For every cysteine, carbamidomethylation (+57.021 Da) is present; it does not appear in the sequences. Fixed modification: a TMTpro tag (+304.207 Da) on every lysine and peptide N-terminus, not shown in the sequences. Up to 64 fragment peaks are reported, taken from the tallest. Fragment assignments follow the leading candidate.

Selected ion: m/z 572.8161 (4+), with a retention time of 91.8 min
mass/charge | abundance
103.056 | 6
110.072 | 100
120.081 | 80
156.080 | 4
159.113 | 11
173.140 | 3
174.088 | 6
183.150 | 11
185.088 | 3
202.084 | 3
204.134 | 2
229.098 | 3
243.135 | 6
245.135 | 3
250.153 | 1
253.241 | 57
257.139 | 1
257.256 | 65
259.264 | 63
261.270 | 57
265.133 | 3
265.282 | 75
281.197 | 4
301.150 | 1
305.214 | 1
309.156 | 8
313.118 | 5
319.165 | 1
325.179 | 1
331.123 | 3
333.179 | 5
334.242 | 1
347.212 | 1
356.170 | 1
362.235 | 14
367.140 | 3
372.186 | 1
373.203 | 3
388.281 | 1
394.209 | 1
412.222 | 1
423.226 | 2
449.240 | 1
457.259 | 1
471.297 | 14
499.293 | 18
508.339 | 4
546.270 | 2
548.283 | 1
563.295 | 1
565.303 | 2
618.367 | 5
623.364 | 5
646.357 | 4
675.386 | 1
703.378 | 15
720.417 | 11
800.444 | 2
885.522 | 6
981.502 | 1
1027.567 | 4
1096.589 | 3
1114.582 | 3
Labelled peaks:
ion	m/z
y2	508.339
y3	623.364
y4	720.417
b1	362.235
b2	499.293
b2^2	250.153
b3	646.357
b4	703.378
b5	800.444
b6^2	457.259
b7	1027.567
b8	1114.582
b8-H2O	1096.589
a1	334.242
a2	471.297
a3	618.367
a4	675.386
int(NSV)	301.150
int(AFH)	356.170
int(NSVA)	372.186
imm. H	110.072
imm. F	120.081
intact tag	305.214
Top candidate: GHFGPINSVAFHPDGK
Reliability: 0.99
Modifications: only the fixed ones; Formula: C93[13C]14H160N24[15N]4O27; Bond coverage: 11 of 15; From protein: Eukaryotic translation initiation factor 3 subunit I (Eif3i, A0A8C2MPX7); Organism: Cricetulus griseus; Neutral mass: 2287.235 Da; Order not shown by the fragments: V9-H12, G15-K16

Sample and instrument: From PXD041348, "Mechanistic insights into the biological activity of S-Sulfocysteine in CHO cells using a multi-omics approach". Sample species: Cricetulus griseus. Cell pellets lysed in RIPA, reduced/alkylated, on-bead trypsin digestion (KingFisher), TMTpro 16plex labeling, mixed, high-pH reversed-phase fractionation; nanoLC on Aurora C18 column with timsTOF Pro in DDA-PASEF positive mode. Sample details: run type: fraction series; strain: CHO-K1 GS; material: cells; extract: tryptic peptides, high pH reversed-phase fraction; fraction: fraction 4. The digest was prepared with trypsin. Instrument: timsTOF Pro.